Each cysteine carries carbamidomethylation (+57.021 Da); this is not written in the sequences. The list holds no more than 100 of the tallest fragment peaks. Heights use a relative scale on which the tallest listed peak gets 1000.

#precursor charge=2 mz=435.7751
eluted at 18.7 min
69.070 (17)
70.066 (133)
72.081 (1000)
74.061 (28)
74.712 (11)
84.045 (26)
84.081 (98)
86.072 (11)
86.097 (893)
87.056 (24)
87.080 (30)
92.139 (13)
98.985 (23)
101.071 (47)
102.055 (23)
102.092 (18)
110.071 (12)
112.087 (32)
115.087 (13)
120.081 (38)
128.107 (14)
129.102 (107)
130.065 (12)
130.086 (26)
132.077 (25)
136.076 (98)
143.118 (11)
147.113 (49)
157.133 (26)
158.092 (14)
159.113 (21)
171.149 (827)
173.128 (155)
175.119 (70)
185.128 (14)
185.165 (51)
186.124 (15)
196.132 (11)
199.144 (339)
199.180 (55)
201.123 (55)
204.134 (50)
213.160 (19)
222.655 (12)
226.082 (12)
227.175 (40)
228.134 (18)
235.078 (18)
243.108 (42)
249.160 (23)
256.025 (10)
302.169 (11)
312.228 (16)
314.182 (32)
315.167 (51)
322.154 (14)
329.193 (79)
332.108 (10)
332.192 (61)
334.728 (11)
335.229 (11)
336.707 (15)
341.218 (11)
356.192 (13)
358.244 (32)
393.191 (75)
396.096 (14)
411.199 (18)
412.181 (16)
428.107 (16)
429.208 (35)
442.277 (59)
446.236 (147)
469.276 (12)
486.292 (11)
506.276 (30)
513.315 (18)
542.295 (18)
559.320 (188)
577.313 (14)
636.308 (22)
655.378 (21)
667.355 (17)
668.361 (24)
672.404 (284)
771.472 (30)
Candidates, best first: {"VVILNQGK": 0.99}
Mods: none
Molecular formula: C39H71N11O11
Monoisotopic mass: 869.5335 Da
Precursor error: +2.5 ppm
Intensity explained: 76%
Bond coverage: 7 of 7
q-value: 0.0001
Protein match: Sulfate ABC transporter, ATPase subunit (Cthe_2534, A3DIF7)
Location: 207-214
Order taken from the database: none
Identified fragments: [(72.08, "immonium V"), (84.05, "immonium Q-NH3"), (84.08, "immonium K-NH3"), (86.10, "immonium L/I"), (87.06, "immonium N"), (101.07, "immonium Q"), (129.10, "y1-H2O"), (130.09, "y1-NH3"), (147.11, "y1"), (171.15, "a2"), (185.17, "internal-VI-CO"), (186.12, "y2-H2O"), (199.14, "b2"), (199.18, "internal-IL-CO"), (204.13, "y2"), (213.16, "internal-VI"), (227.18, "internal-IL"), (228.13, "internal-LN"), (243.11, "internal-NQ"), (312.23, "b3"), (314.18, "y3-H2O"), (315.17, "y3-NH3"), (332.19, "y3"), (336.71, "y6++"), (341.22, "internal-ILN"), (356.19, "internal-LNQ"), (429.21, "y4-NH3"), (446.24, "y4"), (469.28, "internal-ILNQ"), (542.30, "y5-NH3"), (559.32, "y5"), (655.38, "y6-NH3"), (672.40, "y6"), (771.47, "y7")]

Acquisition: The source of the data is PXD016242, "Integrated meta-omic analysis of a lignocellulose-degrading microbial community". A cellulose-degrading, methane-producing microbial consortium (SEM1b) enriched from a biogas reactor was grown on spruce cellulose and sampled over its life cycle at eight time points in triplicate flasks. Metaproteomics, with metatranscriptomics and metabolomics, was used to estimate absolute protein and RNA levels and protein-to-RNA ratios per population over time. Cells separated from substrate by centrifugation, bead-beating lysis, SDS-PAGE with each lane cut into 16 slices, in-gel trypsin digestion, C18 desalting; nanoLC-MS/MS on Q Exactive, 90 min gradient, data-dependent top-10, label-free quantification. The digestion used trypsin. Data were collected with HCD fragmentation on Q Exactive.